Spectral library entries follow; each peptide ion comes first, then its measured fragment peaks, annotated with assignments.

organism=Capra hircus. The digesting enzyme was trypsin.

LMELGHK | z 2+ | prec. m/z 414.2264
70.066, 6.4%
84.083, 4.4%
86.097, 87.0% (L/I immonium)
99.043, 4.0%
104.052, 10.8% (M immonium)
110.072, 15.9% (H immonium)
121.052, 8.6%
124.108, 5.3%
127.037, 6.1%
147.112, 5.3% (y1)
167.094, 8.2%
169.133, 100.0%
195.086, 8.8% (int. GH)
200.137, 3.9%
217.136, 66.7% (a2)
219.149, 6.7%
245.129, 18.8% (b2)
248.144, 3.9%
261.088, 5.8% (int. ME)
266.158, 4.7% (y2-H2O)
278.653, 4.6%
284.171, 12.3% (y2)
293.663, 4.9%
294.162, 6.3%
308.169, 3.9% (int. LGH)
323.174, 5.4%
341.187, 9.5% (y3)
357.677, 5.6% (y6²⁺)
374.171, 4.9% (b3)
391.207, 5.8%
416.731, 4.6%
416.757, 4.3%
437.212, 7.3% (int. ELGH)
454.277, 10.0% (y4)
547.291, 6.5%
562.247, 4.3%
565.306, 16.1% (y5-H2O)
583.316, 36.1% (y5)
714.356, 23.4% (y6)
715.350, 12.0%
Posterior probability: 99%

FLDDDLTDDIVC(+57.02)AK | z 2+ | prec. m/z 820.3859
72.080, 7.6% (V immonium)
74.061, 4.9% (T immonium)
86.096, 46.3% (L/I immonium)
118.085, 5.1%
120.081, 86.2% (F immonium)
121.083, 7.4% (F immonium 13C)
127.037, 4.4%
130.084, 5.7% (y1-NH3)
147.114, 4.6% (y1)
218.147, 8.9% (y2)
219.154, 3.9%
233.164, 100.0% (a2)
261.160, 36.3% (b2)
344.143, 8.1% (int. LDD)
346.094, 4.7%
376.185, 18.2% (b3)
377.814, 5.2%
378.181, 39.3% (y3)
441.158, 3.3%
445.183, 3.4%
459.173, 5.4% (int. LDDD)
477.250, 18.8% (y4)
479.241, 3.4%
491.206, 11.2% (b4)
492.225, 5.1%
590.333, 6.1% (y5)
606.242, 8.5% (b5)
607.237, 4.1%
691.331, 5.1% (a6)
705.358, 3.8% (y6)
719.329, 7.3% (b6)
725.351, 3.8%
725.685, 4.8%
746.840, 3.7% (y13²⁺)
747.342, 3.8% (y13²⁺ 13C)
811.373, 6.4% (precursor-H2O²⁺)
921.431, 29.8% (y8)
1034.514, 7.6% (y9)
1149.546, 6.5% (y10)
1379.597, 14.6% (y12)
Posterior probability: 99%

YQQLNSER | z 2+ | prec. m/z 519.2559
70.064, 2.7%
84.045, 2.9% (E-H2O immonium)
85.011, 2.9%
86.096, 10.3% (L/I immonium)
91.055, 3.7%
101.071, 11.8% (Q immonium)
118.086, 4.4%
119.051, 4.5%
136.076, 100.0% (Y immonium)
147.045, 5.3%
147.113, 2.8%
175.120, 7.2% (y1)
181.058, 3.8%
181.097, 33.1%
182.099, 3.6%
229.115, 2.3%
240.094, 3.5%
251.050, 2.5%
257.123, 2.9% (int. QQ)
264.132, 2.2% (a2)
275.102, 9.8% (b2-NH3)
292.129, 30.1% (b2)
364.680, 4.7%
391.196, 5.6% (y3)
405.189, 2.1%
408.724, 3.2%
420.187, 5.5% (b3)
428.714, 7.5% (y7-H2O²⁺)
437.717, 3.2% (y7²⁺)
501.732, 3.9%
502.227, 4.0%
503.224, 2.3%
505.231, 11.3% (y4)
510.742, 4.4% (precursor-NH3²⁺)
522.783, 8.9%
600.311, 2.8% (y5-H2O)
618.317, 18.4% (y5)
729.355, 3.5% (y6-NH3)
746.377, 42.7% (y6)
857.400, 4.0% (y7-NH3)
Posterior probability: 99%

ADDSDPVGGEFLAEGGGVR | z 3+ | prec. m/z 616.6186
69.033, 10.4%
70.065, 24.8% (P immonium)
71.085, 16.6%
72.082, 60.7% (V immonium)
86.096, 100.0% (L/I immonium)
102.055, 18.4% (E immonium)
104.069, 8.2%
115.051, 17.9% (int. GG)
118.086, 21.4%
120.080, 77.8% (F immonium)
127.039, 16.2%
157.095, 13.7% (int. VG)
157.133, 8.7%
166.085, 16.8%
169.131, 9.2%
173.090, 16.7% (int. AE-CO)
187.072, 14.1% (b2)
201.086, 13.2% (int. AE)
244.093, 15.9% (int. GGE)
309.181, 8.2%
323.171, 12.9% (y7²⁺)
373.120, 9.6%
388.228, 14.1% (y4)
389.126, 10.9% (b4)
445.249, 77.5% (y5)
486.143, 9.7% (b5-H2O)
540.200, 8.3%
574.290, 40.2% (y6)
575.307, 10.4%
586.075, 8.7%
597.271, 8.4%
602.258, 8.4%
629.318, 9.2%
645.327, 55.3% (y7)
672.846, 25.3% (y14²⁺)
734.664, 9.3%
758.414, 8.6% (y8)
905.481, 11.8% (y9)
943.361, 16.1% (b10)
1090.430, 12.1% (b11)
Posterior probability: 99%